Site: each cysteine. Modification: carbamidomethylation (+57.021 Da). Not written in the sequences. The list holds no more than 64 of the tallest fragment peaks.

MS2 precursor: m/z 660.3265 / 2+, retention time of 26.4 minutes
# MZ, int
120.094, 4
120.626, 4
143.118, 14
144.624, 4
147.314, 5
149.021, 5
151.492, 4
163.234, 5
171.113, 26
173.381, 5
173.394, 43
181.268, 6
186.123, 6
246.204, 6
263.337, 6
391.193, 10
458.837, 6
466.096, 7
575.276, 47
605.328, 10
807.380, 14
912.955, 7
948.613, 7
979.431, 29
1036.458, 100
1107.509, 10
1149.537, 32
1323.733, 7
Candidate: AVIGGDSDTISER
Confidence: high
Next best: -
Molecular formula: C53H90N16O23
Bonds covered: 6 of 12
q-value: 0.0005
Protein match: Proteasome subunit alpha 2 (prcA2, A0A0D8FY35)
Location: 152-164
Organism: Ferrimicrobium acidiphilum
Assigned peaks: y3 at 391.193, y5 at 605.328, y7 at 807.380, y9 at 979.431, y10 at 1036.458, y11 at 1149.537, y11^2 at 575.276, b2 at 171.113, a2 at 143.118

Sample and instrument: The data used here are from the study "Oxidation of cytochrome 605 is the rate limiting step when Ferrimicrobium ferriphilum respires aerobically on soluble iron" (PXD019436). Sample organism: Ferrimicrobium acidiphilum DSM 19497. Sample details: run type: fraction series; strain: DSM 19497; material: cells; fraction: basic reverse phase fraction 02. Proteins were digested with trypsin. The measurements used Orbitrap Fusion as the mass spectrometer and HCD for fragmentation.